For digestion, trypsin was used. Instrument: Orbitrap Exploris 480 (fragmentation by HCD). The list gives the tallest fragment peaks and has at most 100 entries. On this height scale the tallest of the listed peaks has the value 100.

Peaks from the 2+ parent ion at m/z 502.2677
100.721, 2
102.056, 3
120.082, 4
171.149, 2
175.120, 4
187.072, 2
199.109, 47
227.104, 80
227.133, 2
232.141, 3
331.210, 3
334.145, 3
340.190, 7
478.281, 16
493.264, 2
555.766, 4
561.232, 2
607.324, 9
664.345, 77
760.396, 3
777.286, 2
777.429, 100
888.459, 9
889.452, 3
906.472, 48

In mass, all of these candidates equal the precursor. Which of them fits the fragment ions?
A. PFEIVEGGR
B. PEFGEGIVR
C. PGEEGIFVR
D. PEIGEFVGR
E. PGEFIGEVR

(D)
Matched b and y ions: 3 for A, 4 for B, 2 for C, 10 for D and 2 for E.

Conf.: 0.99
Annotation: 102.056 (imm. E) | 120.082 (imm. F) | 175.120 (y1) | 187.072 (int(GE)) | 199.109 (a2) | 227.104 (b2) | 232.141 (y2) | 331.210 (y3) | 340.190 (b3) | 478.281 (y4) | 493.264 (p-H2O 2+) | 607.324 (y5) | 664.345 (y6) | 760.396 (y7-NH3) | 777.429 (y7) | 888.459 (y8-H2O) | 889.452 (y8-NH3) | 906.472 (y8)